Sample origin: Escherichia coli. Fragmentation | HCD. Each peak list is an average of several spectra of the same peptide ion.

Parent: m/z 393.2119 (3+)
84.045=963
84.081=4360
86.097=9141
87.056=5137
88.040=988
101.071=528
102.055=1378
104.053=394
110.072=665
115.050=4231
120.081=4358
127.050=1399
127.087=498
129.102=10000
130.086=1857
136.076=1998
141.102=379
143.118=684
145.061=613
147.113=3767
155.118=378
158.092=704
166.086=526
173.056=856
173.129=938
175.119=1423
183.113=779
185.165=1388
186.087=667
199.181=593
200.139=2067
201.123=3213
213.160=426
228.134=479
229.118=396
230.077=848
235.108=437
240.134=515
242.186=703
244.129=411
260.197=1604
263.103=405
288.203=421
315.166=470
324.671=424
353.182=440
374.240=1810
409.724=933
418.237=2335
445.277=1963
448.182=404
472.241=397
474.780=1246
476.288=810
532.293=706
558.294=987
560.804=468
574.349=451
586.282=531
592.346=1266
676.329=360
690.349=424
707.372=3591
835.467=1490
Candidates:
1. GGDIKDFANLK 99%
Theoretical neutral mass: 1176.6139 Da
Cleavages seen: 10 of 10
Taxon: Escherichia coli
Peak annotations:
84.045=963 "?"
84.081=4360 "immonium K-NH3"
86.097=9141 "immonium L/I"
87.056=5137 "a2"
88.040=988 "immonium D"
101.071=528 "?"
102.055=1378 "?"
104.053=394 "?"
110.072=665 "?"
115.050=4231 "b2"
120.081=4358 "immonium F"
127.050=1399 "?"
127.087=498 "?"
129.102=10000 "y1-H2O"
130.086=1857 "y1-NH3"
136.076=1998 "?"
141.102=379 "?"
143.118=684 "?"
145.061=613 "internal GD-CO"
147.113=3767 "y1"
155.118=378 "?"
158.092=704 "internal AN-CO"
166.086=526 "?"
173.056=856 "internal GD"
173.129=938 "?"
175.119=1423 "?"
183.113=779 "?"
185.165=1388 "?"
186.087=667 "internal AN"
199.181=593 "?"
200.139=2067 "internal NL-CO"
201.123=3213 "internal DI-CO"
213.160=426 "?"
228.134=479 "internal NL"
229.118=396 "internal DI"
230.077=848 "b3"
235.108=437 "internal DF-CO"
240.134=515 "?"
242.186=703 "y2-H2O"
244.129=411 "internal KD"
260.197=1604 "y2"
263.103=405 "internal DF"
288.203=421 "?"
315.166=470 "?"
324.671=424 "?"
353.182=440 "?"
374.240=1810 "y3"
409.724=933 "y7-NH3^2"
418.237=2335 "y7^2"
445.277=1963 "y4"
448.182=404 "internal DFAN"
472.241=397 "internal DIKD"
474.780=1246 "y8^2"
476.288=810 "?"
532.293=706 "y9^2"
558.294=987 "a6"
560.804=468 "y10^2"
574.349=451 "?"
586.282=531 "b6"
592.346=1266 "y5"
676.329=360 "?"
690.349=424 "y6-NH3"
707.372=3591 "y6"
835.467=1490 "y7"